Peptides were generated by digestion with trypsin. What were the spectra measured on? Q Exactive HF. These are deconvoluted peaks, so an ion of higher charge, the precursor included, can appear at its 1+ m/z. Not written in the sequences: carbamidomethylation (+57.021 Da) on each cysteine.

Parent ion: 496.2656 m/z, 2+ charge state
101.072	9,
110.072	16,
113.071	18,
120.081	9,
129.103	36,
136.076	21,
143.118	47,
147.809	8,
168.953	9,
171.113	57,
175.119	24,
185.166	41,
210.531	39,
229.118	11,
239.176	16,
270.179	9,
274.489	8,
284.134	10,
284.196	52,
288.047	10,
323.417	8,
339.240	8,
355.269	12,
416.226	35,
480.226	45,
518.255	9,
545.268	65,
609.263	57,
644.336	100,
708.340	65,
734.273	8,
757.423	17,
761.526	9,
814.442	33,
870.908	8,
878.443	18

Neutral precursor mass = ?
(m/z − 1.00728) × 2 = 990.517 Da.

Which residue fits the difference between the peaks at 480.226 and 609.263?
Difference 129.037, in line with glutamate (E) (residue mass 129.043).

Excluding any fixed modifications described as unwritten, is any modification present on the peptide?
The answer is yes: oxidation on M7.

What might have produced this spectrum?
{"LGIVEGM(ox)TR": "very high, 99%"}

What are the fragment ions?
644.336 [y6-CH4SO+], 545.268 [y5-CH4SO+], 708.340 [y6+], 171.113 [b2+], 609.263 [y5+], 284.196 [b3+], 143.118 [a2+], 480.226 [y4+], 416.226 [y4-CH4SO+], 814.442 [y8-CH4SO+], 175.119 [y1+], 878.443 [y8+], 757.423 [y7-CH4SO+], 270.179 [int. GIV]

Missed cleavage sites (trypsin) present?
None present.